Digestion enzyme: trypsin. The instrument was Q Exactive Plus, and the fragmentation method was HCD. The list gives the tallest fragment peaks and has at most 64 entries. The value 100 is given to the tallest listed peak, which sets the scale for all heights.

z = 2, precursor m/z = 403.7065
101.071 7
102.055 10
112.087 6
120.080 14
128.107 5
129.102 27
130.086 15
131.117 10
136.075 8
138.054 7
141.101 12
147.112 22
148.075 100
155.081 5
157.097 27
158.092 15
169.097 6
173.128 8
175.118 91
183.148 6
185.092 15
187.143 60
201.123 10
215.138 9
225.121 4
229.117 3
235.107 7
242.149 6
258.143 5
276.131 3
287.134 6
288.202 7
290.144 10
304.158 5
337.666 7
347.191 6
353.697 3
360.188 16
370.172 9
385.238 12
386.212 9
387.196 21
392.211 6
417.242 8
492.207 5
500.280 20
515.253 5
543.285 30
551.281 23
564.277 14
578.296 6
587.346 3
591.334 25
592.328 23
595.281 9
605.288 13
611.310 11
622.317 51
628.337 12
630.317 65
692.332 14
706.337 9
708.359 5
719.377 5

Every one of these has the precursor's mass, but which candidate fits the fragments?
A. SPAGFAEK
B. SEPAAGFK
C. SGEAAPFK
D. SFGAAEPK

The answer is A, SPAGFAEK.

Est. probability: 99%
Peak assignments: {"immonium E": 102.055, "immonium F": 120.080, "y1-H2O": 129.102, "y1-NH3": 130.086, "y1": 147.112, "a2": 157.097, "b2": 185.092, "y2-H2O": 258.143, "internal AGF": 276.131, "y3": 347.191, "y7^2": 360.188, "y5": 551.281, "y6-NH3": 605.288, "y6": 622.317, "y7": 719.377}